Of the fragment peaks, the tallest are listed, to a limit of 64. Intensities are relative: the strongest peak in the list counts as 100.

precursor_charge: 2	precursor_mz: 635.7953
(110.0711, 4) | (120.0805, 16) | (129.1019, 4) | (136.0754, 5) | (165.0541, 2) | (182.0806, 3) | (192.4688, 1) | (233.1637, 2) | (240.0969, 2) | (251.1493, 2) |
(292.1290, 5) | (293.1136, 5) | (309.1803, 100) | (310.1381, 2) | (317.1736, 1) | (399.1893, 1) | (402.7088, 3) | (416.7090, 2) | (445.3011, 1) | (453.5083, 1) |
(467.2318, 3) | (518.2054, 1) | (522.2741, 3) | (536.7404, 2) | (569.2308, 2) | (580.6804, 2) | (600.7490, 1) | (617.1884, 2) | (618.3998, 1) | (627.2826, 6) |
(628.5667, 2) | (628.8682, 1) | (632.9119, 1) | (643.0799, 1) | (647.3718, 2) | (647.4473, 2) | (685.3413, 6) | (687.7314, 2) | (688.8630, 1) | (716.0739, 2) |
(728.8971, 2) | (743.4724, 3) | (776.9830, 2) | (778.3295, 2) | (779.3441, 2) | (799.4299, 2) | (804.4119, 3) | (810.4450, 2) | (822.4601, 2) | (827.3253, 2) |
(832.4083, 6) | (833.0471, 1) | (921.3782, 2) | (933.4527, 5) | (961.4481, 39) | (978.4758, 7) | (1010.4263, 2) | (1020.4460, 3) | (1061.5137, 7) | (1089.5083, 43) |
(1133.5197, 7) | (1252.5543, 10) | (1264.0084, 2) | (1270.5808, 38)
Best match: HLRDYFEQY
Confidence in the match: very strong
Modified residues: none; Formula: C59H79N15O17; Calculated mass: 1269.5778 Da; Intensity explained: 53%; Precursor neutral mass: 1269.576 Da; Residues the ladder does not order: R3-D4
Explained peaks:
ion	m/z
Imm-H	110.0711
Imm-F	120.0805
Imm-Y	136.0754
y1	182.0806
b2	251.1493
y2-H2O	292.1290
y2-NH3	293.1136
y2	310.1381
b6++	416.7090
b4	522.2741
b8-NH3++	536.7404
y4-NH3	569.2308
p-NH3++	627.2826
b5	685.3413
a6	804.4119
b6	832.4083
a7	933.4527
b7	961.4481
y7	1020.4460
a8	1061.5137
b8	1089.5083
y8	1133.5197
p	1270.5808

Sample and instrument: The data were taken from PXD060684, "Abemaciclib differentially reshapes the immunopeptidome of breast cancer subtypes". Organism: Homo sapiens. Which protease was used? None; the peptides were measured undigested. The peptides were measured on LTQ FT.